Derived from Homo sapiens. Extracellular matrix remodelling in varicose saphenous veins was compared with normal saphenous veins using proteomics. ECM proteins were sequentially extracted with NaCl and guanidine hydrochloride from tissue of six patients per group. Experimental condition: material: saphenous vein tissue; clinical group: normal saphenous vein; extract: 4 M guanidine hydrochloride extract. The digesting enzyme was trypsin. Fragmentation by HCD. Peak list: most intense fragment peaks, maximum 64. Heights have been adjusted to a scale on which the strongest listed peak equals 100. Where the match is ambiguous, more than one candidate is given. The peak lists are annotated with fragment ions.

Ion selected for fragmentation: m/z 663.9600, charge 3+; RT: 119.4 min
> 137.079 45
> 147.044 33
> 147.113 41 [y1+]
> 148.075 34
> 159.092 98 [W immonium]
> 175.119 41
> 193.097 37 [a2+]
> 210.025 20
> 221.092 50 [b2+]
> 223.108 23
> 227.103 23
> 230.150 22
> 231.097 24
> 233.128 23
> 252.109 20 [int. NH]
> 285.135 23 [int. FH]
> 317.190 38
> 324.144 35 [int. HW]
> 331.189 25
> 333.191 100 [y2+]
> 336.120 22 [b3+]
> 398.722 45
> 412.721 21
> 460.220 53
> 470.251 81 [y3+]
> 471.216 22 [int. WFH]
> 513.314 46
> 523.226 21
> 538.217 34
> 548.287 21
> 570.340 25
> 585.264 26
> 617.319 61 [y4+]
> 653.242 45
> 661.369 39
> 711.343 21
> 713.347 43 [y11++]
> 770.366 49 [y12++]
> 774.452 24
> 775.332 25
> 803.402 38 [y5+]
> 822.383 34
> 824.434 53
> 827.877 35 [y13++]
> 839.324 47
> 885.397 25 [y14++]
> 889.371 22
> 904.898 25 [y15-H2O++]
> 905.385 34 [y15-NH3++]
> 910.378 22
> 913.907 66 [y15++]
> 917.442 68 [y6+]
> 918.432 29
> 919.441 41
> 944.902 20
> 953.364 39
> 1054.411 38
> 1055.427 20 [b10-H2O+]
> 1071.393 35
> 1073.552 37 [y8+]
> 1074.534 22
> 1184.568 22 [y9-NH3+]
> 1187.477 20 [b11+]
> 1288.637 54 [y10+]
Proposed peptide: YGDN(deam)NHSQGVNWFHWK (likely, 80%) or YGDNN(deam)HSQGVNWFHWK (long shot, 20%)
Protein: Tenascin (TNC, P24821); Location: 2158-2173; Organism: Homo sapiens